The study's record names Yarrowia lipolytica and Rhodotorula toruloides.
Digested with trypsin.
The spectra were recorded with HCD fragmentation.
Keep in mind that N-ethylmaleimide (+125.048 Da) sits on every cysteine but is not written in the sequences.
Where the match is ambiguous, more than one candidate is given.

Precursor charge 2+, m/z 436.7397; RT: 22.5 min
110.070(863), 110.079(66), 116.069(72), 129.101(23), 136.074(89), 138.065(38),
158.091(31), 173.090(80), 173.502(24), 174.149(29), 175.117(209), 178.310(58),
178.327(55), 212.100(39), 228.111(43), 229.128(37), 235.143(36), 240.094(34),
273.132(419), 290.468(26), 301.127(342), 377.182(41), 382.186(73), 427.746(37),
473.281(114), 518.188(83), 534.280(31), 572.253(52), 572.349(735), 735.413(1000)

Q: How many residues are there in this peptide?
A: Residues: 7.

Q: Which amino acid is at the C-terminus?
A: Arginine, written R.

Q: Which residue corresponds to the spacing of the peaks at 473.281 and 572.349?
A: A gap of 99.068 fits valine (V), residue mass 99.068.

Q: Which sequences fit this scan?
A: HYVNLAR (confidence 0.90)

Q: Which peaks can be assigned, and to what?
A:
110.07  H immonium
136.07  Y immonium
158.09  y(1)-NH3
175.12  y(1)
229.13  y(2)-NH3
273.13  a(2)
301.13  b(2)
377.18  internal YVN
382.19  b(3)-H2O
473.28  y(4)
572.35  y(5)
735.41  y(6)

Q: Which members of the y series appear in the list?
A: y1, y4, y5 and y6.

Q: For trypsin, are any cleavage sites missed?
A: None were missed.

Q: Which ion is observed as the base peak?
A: The annotation at m/z 735.413 is y(6), which stands for the last 6 residues (YVNLAR), charge 1+.

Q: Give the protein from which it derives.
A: cysteine synthase (FGENESH: predicted gene_3.315, A0A0K3CAU2, Rhodotorula toruloides), residues 629 to 635; it is shared, with other genes numbering 3.